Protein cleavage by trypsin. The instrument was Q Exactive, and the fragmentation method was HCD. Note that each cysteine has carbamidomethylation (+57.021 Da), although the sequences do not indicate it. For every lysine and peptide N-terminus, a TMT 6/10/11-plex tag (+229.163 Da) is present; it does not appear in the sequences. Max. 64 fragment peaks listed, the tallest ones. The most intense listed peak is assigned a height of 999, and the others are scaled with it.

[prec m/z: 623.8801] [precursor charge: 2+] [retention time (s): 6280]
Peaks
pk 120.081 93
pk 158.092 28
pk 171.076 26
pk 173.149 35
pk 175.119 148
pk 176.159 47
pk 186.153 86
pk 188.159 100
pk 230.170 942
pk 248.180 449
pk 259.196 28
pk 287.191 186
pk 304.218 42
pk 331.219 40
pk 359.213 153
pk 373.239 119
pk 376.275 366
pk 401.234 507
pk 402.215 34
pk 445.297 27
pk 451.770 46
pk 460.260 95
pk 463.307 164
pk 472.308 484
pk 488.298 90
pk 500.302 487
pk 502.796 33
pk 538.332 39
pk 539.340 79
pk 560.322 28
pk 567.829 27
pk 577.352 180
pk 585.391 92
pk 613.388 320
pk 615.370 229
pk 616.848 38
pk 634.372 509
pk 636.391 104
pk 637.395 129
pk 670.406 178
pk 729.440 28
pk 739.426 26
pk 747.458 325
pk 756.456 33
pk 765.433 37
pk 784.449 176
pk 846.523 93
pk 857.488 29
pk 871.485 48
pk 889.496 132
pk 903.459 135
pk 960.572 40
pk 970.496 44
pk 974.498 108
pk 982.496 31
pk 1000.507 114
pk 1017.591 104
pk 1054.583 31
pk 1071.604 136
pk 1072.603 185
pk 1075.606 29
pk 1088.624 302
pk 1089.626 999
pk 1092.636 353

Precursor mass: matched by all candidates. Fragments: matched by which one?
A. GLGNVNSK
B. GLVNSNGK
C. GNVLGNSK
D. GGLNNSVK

Answer: C (GNVLGNSK). The number of matched b and y ions is 8 for A, 6 for B, 14 for C and 4 for D.

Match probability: 99%
Peak assignments: 230.17 whole tag, 634.37 y4, 401.23 b2, 500.30 b3, 472.31 a3, 376.28 y1, 747.46 y5, 613.39 b4, 615.37 parent-NH3 2+, 287.19 b1, 577.35 y3, 670.41 b5, 784.45 b6, 463.31 y2, 373.24 a2, 846.52 y6, 585.39 a4, 871.49 b7, 960.57 y7, 756.46 a6, 259.20 a1, 729.44 y5-H2O, 560.32 y3-NH3, 445.30 y2-H2O